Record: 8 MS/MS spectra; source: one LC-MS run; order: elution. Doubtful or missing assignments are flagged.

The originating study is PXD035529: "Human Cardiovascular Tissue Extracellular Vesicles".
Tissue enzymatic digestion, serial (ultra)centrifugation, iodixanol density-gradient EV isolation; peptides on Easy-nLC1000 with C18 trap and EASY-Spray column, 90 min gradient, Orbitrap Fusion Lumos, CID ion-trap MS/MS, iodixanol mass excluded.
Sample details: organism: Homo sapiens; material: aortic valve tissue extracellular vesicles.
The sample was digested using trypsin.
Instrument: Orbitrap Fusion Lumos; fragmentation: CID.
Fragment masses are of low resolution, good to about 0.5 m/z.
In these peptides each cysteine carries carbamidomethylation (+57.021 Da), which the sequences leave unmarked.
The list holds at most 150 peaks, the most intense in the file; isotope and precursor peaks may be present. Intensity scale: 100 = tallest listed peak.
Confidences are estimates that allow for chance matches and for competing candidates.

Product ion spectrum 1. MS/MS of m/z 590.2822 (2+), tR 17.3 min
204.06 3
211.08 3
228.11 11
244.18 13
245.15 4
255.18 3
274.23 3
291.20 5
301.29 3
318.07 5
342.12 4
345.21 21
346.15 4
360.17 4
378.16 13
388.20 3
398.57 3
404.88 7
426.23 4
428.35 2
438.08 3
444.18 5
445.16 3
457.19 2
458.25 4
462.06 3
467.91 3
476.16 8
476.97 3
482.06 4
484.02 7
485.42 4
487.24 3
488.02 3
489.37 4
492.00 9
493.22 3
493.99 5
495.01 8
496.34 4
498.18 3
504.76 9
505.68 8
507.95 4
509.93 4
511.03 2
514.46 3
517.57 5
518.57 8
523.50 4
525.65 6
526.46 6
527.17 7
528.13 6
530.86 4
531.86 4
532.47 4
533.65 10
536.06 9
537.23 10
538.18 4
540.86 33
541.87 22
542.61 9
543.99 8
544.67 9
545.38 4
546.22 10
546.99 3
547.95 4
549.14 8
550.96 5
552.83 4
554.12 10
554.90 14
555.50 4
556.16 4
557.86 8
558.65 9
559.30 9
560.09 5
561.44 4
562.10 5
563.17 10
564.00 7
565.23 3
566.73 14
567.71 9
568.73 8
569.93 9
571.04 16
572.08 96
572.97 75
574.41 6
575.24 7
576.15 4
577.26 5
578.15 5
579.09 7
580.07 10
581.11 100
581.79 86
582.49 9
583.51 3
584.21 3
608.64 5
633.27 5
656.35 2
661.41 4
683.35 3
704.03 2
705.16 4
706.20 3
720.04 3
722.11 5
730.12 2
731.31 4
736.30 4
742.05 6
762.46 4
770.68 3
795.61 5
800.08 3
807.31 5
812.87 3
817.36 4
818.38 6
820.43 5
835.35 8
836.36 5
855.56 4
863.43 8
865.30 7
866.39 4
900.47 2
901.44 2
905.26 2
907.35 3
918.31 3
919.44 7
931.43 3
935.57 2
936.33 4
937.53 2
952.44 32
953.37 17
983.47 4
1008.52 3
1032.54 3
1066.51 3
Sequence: LNSEM(+31.99)DITPK (prob. 0.90)
Calculated mass: 1178.5489 Da | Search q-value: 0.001 | Protein: Myoferlin (MYOF, Q9NZM1)
Peak assignments: 211.08 = b(2)-NH3, 228.11 = b(2), 244.18 = y(2), 345.21 = y(3), 426.23 = b(4)-H2O, 444.18 = b(4), 458.25 = y(4), 533.65 = y(9)++, 581.11 = precursor-H2O++, 736.30 = y(6), 817.36 = b(7)-H2O, 835.35 = b(7), 836.36 = b(7) 13C, 936.33 = b(8), 952.44 = y(8), 953.37 = y(8) 13C, 1066.51 = y(9)

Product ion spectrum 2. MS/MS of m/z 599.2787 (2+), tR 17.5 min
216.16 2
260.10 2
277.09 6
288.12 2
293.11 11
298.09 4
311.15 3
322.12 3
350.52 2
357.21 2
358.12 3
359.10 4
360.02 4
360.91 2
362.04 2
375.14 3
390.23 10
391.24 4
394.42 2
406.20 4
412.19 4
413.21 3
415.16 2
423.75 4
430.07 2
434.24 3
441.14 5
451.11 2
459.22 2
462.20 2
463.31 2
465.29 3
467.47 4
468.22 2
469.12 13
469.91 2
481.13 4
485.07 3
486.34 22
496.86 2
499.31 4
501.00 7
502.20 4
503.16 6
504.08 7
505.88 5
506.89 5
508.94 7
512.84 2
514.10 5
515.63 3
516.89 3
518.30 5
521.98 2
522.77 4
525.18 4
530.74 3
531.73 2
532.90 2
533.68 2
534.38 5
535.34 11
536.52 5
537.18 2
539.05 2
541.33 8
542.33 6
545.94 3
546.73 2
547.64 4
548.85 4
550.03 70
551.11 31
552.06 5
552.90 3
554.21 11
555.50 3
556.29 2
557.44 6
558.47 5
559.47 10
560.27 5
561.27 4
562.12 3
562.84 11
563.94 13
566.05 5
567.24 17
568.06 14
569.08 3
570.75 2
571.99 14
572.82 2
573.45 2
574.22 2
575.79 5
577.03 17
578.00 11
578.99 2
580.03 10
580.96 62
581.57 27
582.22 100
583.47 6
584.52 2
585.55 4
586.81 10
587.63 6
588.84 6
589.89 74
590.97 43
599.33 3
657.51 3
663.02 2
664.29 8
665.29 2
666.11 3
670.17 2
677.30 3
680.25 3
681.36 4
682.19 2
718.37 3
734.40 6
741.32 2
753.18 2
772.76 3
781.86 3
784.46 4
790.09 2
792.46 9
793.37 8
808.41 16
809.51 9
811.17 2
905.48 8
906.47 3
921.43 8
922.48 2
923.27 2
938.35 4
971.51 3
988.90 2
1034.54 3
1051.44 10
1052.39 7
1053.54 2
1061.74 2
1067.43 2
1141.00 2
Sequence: M(+31.99)ELQEM(+15.99)QLK (prob. 0.70)
Peak assignments: 293.11 = b(2), 406.20 = b(3), 534.38 = b(4), 535.34 = y(4), 536.52 = y(4) 13C, 589.89 = precursor-H2O++, 664.29 = y(5), 665.29 = y(5) 13C, 792.46 = y(6), 905.48 = y(7), 906.47 = y(7) 13C, 938.35 = b(7), 1051.44 = b(8), 1052.39 = b(8) 13C

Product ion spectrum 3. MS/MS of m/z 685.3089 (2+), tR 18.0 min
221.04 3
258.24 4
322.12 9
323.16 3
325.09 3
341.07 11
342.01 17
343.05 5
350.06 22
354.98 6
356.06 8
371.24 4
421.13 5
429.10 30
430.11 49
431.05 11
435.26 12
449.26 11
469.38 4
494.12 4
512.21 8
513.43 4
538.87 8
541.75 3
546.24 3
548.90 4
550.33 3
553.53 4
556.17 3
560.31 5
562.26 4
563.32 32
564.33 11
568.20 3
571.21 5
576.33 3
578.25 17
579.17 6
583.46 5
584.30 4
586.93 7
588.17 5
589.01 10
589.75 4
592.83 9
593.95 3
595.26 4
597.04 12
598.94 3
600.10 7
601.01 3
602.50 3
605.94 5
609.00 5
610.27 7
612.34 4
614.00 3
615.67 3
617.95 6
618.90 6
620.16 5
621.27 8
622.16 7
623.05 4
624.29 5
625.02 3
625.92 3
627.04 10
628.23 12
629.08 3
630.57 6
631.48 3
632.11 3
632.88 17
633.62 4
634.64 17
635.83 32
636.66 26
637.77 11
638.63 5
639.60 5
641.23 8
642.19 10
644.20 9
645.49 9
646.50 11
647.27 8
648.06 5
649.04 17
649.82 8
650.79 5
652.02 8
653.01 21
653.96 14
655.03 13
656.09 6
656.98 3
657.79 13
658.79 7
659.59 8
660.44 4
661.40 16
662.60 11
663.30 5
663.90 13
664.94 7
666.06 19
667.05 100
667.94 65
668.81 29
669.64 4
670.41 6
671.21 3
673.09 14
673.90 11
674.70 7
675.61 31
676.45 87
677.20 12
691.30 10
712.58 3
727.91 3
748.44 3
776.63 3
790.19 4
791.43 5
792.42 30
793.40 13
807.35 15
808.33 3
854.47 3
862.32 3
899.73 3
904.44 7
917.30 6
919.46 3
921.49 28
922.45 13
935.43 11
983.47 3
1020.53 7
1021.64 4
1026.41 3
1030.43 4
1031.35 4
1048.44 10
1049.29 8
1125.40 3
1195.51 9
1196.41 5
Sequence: ADM(+31.99)VETQQLM(+15.99)R (prob. 0.90)
Calculated mass: 1368.6014 Da | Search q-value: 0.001 | Protein: EH domain-containing protein 2 (EHD2, Q9NZN4)
Peak assignments: 322.12 = a(3) or y(2), 350.06 = b(3), 435.26 = y(3), 449.26 = b(4), 560.31 = b(5)-H2O, 563.32 = y(4), 564.33 = y(4) 13C, 578.25 = b(5), 579.17 = b(5) 13C, 676.45 = precursor-H2O++, 691.30 = y(5), 792.42 = y(6), 793.40 = y(6) 13C, 807.35 = b(7), 808.33 = b(7) 13C, 904.44 = y(7)-NH3, 921.49 = y(7), 922.45 = y(7) 13C, 935.43 = b(8), 1030.43 = b(9)-H2O, 1048.44 = b(9), 1049.29 = b(9) 13C, 1195.51 = b(10), 1196.41 = b(10) 13C

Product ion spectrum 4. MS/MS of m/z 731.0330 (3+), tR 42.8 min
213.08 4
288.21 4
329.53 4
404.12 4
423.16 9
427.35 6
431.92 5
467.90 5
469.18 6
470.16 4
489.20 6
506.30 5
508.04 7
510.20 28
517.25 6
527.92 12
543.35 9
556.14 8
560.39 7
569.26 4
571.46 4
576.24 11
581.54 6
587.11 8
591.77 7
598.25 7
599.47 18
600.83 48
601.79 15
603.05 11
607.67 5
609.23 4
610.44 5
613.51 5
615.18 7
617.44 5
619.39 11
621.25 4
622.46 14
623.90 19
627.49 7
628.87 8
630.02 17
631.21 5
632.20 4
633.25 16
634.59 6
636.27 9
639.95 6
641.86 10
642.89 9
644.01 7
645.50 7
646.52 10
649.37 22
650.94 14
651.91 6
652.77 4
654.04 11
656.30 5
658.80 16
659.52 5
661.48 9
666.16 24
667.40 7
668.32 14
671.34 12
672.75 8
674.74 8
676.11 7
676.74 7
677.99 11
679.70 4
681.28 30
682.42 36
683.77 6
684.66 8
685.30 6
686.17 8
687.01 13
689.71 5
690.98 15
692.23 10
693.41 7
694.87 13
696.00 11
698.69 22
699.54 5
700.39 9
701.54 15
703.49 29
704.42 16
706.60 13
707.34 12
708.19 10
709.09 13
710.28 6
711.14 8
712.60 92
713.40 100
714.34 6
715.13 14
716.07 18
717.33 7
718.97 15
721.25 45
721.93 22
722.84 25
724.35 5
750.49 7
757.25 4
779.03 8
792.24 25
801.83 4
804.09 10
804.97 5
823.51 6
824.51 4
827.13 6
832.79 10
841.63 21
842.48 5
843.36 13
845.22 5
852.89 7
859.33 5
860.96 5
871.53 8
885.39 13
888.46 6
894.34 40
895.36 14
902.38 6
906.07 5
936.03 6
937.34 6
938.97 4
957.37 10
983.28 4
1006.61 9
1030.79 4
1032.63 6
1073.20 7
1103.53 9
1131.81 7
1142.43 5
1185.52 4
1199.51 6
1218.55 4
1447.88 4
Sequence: AEATTLHVAPQGTAM(+31.99)AVSTFR (prob. 0.70)
Peak assignments: 423.16 = y(3), 510.20 = y(4), 569.26 = b(6)-H2O, 600.83 = y(11)++, 609.23 = y(5), 649.37 = y(12)++, 674.74 = b(14)++, 724.35 = b(7), 792.24 = b(16)++, 823.51 = b(8), 824.51 = b(8) 13C, 841.63 = b(17)++, 843.36 = y(7), 885.39 = b(18)++, 894.34 = b(9), 895.36 = b(9) 13C

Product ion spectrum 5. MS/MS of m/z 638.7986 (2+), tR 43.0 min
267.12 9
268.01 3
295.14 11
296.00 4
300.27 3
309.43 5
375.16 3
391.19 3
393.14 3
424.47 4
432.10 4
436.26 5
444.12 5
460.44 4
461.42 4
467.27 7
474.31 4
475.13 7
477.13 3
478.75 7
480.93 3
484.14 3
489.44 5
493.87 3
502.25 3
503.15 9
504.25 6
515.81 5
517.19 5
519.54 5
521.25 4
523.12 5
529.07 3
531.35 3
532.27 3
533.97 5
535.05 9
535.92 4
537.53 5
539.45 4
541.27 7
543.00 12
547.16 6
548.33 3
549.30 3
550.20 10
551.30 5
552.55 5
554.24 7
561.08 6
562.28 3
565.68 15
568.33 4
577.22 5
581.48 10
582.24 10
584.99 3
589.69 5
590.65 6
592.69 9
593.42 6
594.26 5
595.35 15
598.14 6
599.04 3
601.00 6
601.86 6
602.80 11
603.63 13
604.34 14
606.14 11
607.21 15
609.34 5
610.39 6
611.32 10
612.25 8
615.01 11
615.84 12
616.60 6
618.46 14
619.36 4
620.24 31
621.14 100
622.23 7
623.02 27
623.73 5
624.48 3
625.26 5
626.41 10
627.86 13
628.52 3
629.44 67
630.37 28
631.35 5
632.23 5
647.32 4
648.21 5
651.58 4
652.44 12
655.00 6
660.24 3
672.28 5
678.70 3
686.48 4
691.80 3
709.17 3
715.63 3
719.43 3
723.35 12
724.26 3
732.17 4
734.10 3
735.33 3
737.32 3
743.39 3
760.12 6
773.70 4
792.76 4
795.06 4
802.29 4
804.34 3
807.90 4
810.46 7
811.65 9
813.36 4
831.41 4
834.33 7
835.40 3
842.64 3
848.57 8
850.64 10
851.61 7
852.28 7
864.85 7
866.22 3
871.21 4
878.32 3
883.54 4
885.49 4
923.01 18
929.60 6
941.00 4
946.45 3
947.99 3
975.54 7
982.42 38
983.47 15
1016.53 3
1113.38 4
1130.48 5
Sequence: FFGDSAASM(+31.99)AIK (prob. 0.85)
Calculated mass: 1275.5805 Da | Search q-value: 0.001 | Protein: Hypoxia up-regulated protein 1 (HYOU1, Q9Y4L1)
Peak assignments: 267.12 = a(2), 295.14 = b(2), 467.27 = b(4), 554.24 = b(5), 581.48 = y(5), 607.21 = b(6)-H2O, 625.26 = b(6), 629.44 = precursor-H2O++, 652.44 = y(6), 723.35 = y(7), 724.26 = y(7) 13C, 810.46 = y(8), 946.45 = b(9), 982.42 = y(10), 983.47 = y(10) 13C, 1130.48 = b(11)

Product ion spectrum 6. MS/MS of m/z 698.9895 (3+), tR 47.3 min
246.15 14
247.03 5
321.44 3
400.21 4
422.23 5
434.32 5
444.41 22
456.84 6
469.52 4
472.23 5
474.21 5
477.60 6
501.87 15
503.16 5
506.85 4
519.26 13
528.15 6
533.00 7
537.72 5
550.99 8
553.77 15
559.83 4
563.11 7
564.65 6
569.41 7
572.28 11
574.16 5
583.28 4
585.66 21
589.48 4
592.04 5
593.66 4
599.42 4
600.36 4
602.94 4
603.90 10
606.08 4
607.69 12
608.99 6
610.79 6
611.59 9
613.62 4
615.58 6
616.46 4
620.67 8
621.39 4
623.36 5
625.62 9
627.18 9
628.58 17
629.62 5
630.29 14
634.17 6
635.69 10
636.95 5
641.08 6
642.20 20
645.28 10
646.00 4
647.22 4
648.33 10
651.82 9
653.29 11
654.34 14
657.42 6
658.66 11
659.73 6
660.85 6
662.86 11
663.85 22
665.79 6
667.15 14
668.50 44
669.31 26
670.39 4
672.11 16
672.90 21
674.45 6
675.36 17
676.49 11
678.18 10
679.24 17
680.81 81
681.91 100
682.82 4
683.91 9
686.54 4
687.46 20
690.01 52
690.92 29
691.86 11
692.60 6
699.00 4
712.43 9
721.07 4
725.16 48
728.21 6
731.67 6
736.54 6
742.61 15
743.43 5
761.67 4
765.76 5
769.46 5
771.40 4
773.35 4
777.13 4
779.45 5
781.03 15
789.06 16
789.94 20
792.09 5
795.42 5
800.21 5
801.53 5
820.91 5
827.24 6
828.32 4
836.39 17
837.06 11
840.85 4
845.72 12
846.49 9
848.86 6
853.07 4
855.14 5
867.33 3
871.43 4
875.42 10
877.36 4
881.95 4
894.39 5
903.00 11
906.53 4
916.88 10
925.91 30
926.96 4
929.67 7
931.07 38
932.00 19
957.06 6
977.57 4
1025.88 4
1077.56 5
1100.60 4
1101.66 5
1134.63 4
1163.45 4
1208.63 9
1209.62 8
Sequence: AM(+31.99)GNLQIDFADPSRADDAR (prob. 0.85)
Calculated mass: 2093.9436 Da | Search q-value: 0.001 | Protein: Guanine nucleotide-binding protein G(i) subunit alpha-2 (GNAI2, P04899)
Peak assignments: 246.15 = y(2), 444.41 = y(8)++, 501.87 = y(9)++, 519.26 = b(5), 630.29 = b(6)-NH3, 653.29 = b(12)++, 668.50 = y(12)++, 725.16 = y(13)++, 789.06 = y(14)++, 845.72 = y(15)++, 875.42 = b(8), 931.07 = y(17)++, 1208.63 = b(11), 1209.62 = b(11) 13C

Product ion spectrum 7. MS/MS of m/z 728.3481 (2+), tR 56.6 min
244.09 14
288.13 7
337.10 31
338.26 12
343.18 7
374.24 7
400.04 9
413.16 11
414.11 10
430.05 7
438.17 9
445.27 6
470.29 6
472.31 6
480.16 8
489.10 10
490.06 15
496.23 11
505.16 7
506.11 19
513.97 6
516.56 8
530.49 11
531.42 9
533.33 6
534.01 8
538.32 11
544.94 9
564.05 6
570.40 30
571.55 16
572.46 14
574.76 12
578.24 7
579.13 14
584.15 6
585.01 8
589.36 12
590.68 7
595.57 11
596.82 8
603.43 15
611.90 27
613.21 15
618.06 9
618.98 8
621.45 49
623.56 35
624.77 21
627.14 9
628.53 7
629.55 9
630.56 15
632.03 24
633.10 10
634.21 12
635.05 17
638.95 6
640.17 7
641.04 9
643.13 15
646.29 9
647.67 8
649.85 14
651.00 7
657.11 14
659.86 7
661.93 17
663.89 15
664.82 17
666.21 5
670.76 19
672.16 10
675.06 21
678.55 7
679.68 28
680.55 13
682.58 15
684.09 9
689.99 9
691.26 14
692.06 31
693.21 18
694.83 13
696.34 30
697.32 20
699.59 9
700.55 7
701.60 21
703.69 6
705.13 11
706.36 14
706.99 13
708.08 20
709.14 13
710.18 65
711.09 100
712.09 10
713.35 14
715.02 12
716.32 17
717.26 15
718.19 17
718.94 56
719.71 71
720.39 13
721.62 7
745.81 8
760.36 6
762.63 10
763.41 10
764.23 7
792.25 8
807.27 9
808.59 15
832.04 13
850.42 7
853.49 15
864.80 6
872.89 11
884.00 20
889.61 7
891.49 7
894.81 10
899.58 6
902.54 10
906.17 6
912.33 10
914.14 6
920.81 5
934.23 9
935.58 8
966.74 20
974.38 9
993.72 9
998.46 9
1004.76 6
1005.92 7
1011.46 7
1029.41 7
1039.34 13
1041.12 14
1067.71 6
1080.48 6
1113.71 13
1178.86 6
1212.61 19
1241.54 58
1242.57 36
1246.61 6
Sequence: TIDSWM(+31.99)SIM(+15.99)VPK (prob. 0.65); alternatively TIDSW(+31.99)MSIM(+15.99)VPK (prob. 0.25)
Protein: Glia-derived nexin (SERPINE2, P07093)
Peak assignments (first sequence): 244.09 = y(2), 343.18 = y(3), 472.31 = y(4)-H2O, 603.43 = y(5) or b(5), 621.45 = y(10)++, 719.71 = precursor-H2O++, 853.49 = y(7) or b(7), 1212.61 = b(10), 1241.54 = y(10), 1242.57 = y(10) 13C

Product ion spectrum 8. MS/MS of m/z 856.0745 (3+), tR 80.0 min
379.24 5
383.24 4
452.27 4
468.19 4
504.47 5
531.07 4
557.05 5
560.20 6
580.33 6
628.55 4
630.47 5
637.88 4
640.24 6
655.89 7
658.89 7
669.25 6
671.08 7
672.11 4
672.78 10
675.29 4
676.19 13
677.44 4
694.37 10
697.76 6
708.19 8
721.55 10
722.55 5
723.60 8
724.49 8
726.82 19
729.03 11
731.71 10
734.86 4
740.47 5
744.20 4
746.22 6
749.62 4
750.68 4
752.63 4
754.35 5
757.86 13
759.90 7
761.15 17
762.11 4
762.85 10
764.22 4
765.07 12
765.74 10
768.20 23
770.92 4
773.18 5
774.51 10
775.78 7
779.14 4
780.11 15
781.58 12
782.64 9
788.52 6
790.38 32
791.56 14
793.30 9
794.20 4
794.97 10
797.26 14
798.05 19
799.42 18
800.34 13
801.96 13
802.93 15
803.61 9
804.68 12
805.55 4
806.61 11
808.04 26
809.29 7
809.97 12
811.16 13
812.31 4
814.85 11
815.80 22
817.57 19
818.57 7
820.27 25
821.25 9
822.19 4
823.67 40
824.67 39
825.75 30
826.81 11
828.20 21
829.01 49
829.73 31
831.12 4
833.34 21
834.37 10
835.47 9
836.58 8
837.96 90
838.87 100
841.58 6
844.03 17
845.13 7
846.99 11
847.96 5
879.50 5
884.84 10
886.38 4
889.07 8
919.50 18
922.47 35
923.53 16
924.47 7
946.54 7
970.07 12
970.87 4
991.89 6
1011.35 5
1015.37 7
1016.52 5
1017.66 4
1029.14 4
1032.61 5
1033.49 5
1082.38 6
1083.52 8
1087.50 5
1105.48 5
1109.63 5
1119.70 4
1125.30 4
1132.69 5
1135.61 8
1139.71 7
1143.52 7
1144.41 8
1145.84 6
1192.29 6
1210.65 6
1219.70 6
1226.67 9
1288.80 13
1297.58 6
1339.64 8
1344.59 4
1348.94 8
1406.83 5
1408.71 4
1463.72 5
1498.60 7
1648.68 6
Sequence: PLPSPDTDVPLSSVEIENPETSDQ (prob. 0.90)
Calculated mass: 2565.1970 Da | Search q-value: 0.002 | Protein: Glycophorin-A (GYPA, P02724)
Peak assignments: 676.19 = y(6), 768.20 = b(15)++, 790.38 = y(7), 791.56 = y(7) 13C, 823.67 = b(8), 889.07 = b(17)++, 919.50 = y(8), 922.47 = b(9), 923.53 = b(9) 13C, 1032.61 = y(9), 1132.69 = b(11), 1143.52 = y(10)-H2O, 1219.70 = b(12)